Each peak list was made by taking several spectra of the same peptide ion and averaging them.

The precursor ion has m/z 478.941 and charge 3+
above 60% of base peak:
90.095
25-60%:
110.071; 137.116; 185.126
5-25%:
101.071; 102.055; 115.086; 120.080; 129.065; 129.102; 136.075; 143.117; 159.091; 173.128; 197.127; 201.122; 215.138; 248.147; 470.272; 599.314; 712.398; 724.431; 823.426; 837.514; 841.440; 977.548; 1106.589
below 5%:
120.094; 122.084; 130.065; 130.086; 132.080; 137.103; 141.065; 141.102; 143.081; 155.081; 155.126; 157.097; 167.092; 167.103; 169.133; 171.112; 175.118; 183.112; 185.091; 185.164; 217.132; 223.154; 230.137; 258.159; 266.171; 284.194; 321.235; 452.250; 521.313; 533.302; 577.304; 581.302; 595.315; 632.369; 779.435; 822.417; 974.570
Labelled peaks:
ion	m/z
y1 +R[Label:13C(6)15N(4)]	185.126
y2 +V	284.194
y3 +W	470.272
y4 +E	599.314
y5 +L	712.398
y6 +E	841.440
y7 +K[Label:13C(6)15N(2)]	977.548
y8 +E	1106.589
y4-H2O	581.302
y6-H2O	823.426
E immonium	102.055
W immonium	159.091
Best match: KSIEK[Label:13C(6)15N(2)]ELEWVR[Label:13C(6)15N(4)], very high, 99%
Modified residues: a heavy SILAC label on K5 and a heavy SILAC label on R11
Formula: C52[13C]12H105N11[15N]6O19
Calculated monoisotopic mass: 1433.7997 Da
Explained intensity: 23%
Source protein: Energy-dependent translational throttle protein EttA (ettA, P0A9W3)
Location: 267-277
Species: Escherichia coli
Order not fixed by the main ion series: K1-I3

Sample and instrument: The sample was prepared from Escherichia coli. Fragmentation method: HCD.